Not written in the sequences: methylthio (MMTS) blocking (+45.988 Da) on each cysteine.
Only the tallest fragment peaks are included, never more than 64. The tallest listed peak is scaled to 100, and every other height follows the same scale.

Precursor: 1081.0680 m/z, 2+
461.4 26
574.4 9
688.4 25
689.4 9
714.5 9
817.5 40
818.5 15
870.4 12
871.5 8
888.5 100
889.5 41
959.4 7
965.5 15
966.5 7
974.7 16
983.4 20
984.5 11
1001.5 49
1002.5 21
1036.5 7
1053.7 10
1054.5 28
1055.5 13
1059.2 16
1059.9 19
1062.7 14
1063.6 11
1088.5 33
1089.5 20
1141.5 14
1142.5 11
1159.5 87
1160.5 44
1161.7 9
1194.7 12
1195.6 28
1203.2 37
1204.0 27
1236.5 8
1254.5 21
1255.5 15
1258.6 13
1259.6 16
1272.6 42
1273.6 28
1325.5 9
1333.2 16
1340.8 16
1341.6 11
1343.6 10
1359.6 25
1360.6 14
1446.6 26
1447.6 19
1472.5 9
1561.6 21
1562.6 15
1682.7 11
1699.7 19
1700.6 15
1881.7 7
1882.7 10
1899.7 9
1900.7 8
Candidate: VLTGDLDSSLASLAEN[Deamidated]LSINK (90%) / VLTGDLDSSLASLAENLSIN[Deamidated]K (5%)
Modifications: deamidation on N16
Elemental formula: C92H157N23O36
Mass error: +2.4 ppm
Protein match: ENTH domain-containing protein (BEMITA_LOCUS8148, A0A9P0AFB2)
Taxon: Bemisia tabaci
Residues whose order the peaks leave open: V1-S8, E15-N16, L17-K21
Matched peaks, taking the likeliest candidate:
y5	574.4
b9-H2O	870.4
b9-H2O M+1	871.5
b9	888.5
b10-H2O	983.4
b10	1001.5
y9	1002.5
b11-H2O	1054.5
b11-H2O M+1	1055.5
y10	1089.5
b12-H2O	1141.5
b12	1159.5
y11	1160.5
y11 M+1	1161.7
b13-H2O	1254.5
b13-H2O M+1	1255.5
b13	1272.6
b14-H2O	1325.5
b14	1343.6
y13	1360.6

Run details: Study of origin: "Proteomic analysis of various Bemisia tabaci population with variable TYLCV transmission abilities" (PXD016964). Sampled organism(s): Bemisia tabaci. Whole-body proteomes of nine laboratory-reared whitefly populations from two cryptic species (MEAM1 and MED) differing in their ability to transmit Tomato yellow leaf curl virus were compared. The aim was to find insect and bacterial symbiont proteins associated with efficient virus transmission, with three biological and three technical replicates per population. Experimental condition: material: whole adult insects; medium: cotton seedlings. Digested with trypsin. Recorded on LTQ Orbitrap Velos. MS2 resolution: low (0.5 m/z tolerance).